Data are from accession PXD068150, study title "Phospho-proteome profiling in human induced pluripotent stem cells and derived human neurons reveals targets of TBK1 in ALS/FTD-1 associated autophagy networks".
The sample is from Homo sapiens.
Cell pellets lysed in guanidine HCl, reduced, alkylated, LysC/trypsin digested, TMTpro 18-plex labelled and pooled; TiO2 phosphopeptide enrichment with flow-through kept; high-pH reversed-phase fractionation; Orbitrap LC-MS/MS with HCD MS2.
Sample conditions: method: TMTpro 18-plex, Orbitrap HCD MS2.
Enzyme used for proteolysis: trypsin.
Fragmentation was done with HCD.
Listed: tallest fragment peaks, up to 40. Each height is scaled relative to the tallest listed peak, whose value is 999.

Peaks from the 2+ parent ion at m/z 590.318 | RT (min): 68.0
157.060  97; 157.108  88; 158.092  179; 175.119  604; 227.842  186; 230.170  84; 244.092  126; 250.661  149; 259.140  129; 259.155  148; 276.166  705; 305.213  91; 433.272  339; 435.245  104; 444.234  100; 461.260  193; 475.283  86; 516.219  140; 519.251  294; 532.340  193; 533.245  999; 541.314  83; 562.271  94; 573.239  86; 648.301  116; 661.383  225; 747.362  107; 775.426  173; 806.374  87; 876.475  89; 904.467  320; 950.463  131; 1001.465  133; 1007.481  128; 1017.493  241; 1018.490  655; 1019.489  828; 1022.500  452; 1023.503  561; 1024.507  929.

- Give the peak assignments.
  y(1) +R 175.119, y(2) +T 276.166, y(4) +NE 519.251, y(6) +VE 747.362, b(1) +(tmtpro)-Q 433.272, b(2) +V 532.340, b(3) +E 661.383, b(4) +N 775.426, b(5) +E 904.467, y(1)-H2O 157.108, y(1)-NH3 158.092, y(2)-NH3 259.140, a(5) 876.475, intact tag 305.213

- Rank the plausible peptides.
  (tmtpro)-QVENETR
Match probability: 99%
Other candidates: none

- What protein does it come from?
  Leucine zipper protein 1 (LUZP1, Q86V48), residues 266 to 272.

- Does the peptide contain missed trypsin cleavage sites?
  Zero.

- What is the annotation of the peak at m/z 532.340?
  Peak m/z 532.340 -> b(2): the first 2 residues (QV), charge 1+.